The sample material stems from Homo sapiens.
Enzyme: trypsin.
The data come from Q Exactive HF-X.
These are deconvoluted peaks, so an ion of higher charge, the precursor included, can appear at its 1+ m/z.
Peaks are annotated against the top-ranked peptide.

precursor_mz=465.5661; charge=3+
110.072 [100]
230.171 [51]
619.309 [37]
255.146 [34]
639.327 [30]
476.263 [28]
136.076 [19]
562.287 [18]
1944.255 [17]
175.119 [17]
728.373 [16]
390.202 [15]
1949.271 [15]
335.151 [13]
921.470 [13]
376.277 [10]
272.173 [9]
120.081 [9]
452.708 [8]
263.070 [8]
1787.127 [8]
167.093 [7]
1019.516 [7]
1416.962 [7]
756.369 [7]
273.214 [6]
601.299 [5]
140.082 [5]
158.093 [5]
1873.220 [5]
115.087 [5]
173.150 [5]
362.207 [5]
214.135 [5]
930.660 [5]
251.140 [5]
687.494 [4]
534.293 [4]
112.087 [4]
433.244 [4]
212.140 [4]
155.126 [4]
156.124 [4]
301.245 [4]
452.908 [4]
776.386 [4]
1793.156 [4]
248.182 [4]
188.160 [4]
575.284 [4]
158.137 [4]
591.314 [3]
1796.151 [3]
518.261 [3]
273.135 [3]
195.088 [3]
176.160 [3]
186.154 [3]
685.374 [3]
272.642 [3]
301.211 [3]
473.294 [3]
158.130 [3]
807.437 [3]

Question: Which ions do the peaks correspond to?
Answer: [(110.072, "imm(H)"), (112.087, "imm(R-NH3)"), (120.081, "imm(F)"), (136.076, "imm(Y)"), (158.093, "y1-NH3+"), (167.093, "internal GH-CO"), (175.119, "y1+"), (195.088, "internal GH"), (230.171, "whole tag"), (255.146, "y2-NH3+"), (272.173, "y2+"), (362.207, "a1+"), (390.202, "b1+"), (433.244, "a2+"), (476.263, "y4+"), (534.293, "a3+"), (562.287, "b3+"), (591.314, "a4+"), (601.299, "b4-H2O+"), (619.309, "b4+"), (639.327, "y5+"), (728.373, "a5+"), (756.369, "b5+"), (776.386, "y6+")]

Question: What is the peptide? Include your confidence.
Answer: [+229.1629]-C[+57.0215]ATGHYGFPR (0.99)

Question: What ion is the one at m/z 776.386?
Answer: That's y6+ at m/z 776.386, in other words the last 6 residues (HYGFPR), charge 1+.

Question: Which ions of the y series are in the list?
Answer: y1, y2, y4, y5 and y6.

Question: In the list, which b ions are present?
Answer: b1, b3, b4 and b5.